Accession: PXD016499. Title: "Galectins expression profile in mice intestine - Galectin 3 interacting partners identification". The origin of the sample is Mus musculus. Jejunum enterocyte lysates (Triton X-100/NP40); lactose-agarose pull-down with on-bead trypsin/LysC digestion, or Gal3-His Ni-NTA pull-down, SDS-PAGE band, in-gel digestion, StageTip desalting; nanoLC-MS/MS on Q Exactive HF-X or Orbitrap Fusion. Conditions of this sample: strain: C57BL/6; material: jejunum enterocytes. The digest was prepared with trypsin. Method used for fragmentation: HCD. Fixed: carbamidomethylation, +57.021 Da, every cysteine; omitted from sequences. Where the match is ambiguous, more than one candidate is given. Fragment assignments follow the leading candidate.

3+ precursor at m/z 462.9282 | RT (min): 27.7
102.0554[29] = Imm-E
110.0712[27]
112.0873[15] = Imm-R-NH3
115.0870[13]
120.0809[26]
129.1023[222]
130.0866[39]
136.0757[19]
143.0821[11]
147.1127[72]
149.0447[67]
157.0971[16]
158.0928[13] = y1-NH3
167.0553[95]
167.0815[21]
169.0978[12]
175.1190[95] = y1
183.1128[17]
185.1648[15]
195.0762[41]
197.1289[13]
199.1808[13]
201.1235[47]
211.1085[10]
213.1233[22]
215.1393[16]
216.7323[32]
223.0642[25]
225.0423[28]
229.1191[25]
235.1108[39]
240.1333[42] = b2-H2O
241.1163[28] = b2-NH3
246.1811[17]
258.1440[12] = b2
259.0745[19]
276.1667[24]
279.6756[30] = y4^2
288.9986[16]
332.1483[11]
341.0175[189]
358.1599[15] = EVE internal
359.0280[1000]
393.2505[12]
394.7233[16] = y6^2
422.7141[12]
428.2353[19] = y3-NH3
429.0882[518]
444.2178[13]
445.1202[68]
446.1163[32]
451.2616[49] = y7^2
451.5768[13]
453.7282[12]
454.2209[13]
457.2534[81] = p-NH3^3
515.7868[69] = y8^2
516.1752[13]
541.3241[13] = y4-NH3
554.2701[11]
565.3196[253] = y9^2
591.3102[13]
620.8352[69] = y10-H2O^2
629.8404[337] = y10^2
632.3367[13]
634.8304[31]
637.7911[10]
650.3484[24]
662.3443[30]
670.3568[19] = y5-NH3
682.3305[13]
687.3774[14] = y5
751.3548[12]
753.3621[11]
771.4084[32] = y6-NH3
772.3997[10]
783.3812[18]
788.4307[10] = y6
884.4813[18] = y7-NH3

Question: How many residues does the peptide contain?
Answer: 11 amino acid residues.

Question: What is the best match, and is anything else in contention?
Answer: KEVELTEINRR
P(correct): 99%

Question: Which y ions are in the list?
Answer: y1, y4, y5, y6, y7, y8, y9 and y10.

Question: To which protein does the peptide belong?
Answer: 1-phosphatidylinositol 4,5-bisphosphate phosphodiesterase beta-3 (Plcb3, P51432), residues 1117 to 1127.

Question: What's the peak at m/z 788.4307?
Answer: The ion observed at m/z 788.4307 is y6. It represents the last 6 residues (TEINRR), charge 1+.